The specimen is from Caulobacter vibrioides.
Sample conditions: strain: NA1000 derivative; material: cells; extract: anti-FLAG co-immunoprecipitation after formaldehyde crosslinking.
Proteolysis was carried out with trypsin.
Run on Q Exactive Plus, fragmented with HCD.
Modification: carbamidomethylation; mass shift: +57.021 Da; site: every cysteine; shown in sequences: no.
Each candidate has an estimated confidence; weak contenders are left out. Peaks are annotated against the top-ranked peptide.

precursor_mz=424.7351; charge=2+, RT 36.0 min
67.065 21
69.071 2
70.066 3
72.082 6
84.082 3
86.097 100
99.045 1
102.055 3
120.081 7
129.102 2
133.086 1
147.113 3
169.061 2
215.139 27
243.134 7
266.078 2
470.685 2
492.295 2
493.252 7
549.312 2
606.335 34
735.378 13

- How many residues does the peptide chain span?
  8 amino acid residues.

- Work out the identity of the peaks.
  492.30 [y4], 549.31 [y5], 606.34 [y6], 735.38 [y7], 243.13 [b2], 215.14 [a2], 86.10 [imm. L/I], 102.06 [imm. E], 120.08 [imm. F]

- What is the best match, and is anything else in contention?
  IEGGGFRL
ID confidence: very high
Alternative assignments: none close

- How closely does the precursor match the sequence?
  The calculated m/z is 424.7349, so the error is +0.5 ppm.

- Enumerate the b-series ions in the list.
  b2.

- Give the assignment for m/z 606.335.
  m/z 606.335 is identified as y6, representing the last 6 residues (GGGFRL), charge 1+.